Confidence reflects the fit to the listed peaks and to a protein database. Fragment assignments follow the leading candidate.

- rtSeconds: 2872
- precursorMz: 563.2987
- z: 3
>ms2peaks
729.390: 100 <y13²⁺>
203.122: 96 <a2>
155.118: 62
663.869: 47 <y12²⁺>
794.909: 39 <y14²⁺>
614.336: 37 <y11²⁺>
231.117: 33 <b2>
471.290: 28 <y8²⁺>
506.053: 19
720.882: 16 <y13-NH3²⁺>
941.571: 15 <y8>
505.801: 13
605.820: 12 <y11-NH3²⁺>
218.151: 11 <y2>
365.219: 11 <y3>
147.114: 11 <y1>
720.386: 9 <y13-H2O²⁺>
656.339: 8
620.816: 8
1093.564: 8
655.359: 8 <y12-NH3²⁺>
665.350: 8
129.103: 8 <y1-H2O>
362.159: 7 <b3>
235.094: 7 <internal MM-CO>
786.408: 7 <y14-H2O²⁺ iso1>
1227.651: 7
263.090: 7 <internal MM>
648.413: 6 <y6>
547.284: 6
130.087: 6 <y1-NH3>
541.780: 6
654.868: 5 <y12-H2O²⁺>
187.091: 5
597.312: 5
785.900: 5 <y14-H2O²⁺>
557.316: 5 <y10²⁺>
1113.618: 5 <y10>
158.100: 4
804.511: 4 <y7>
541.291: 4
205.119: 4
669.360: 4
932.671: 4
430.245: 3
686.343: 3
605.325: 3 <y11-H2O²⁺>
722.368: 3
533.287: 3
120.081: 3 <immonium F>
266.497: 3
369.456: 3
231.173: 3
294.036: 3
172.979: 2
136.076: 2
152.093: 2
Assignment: VMMVNGDHRIGIFAK (very high)
Mods: none
Formula: C74H122N22O19S2
Explained intensity: 73%
Bonds covered: 11 of 14
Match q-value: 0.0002
Source protein: Histone-lysine N-methyltransferase EZH2 (EZH2, Q15910)
Location: 699-713
Taxon: Homo sapiens
Neutral mass: 1686.874 Da

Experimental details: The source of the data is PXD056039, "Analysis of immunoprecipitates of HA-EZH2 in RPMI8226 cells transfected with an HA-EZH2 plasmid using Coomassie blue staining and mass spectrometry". The sample under study is from Homo sapiens. Protein cleavage by trypsin. Data were collected with HCD fragmentation on LTQ Orbitrap.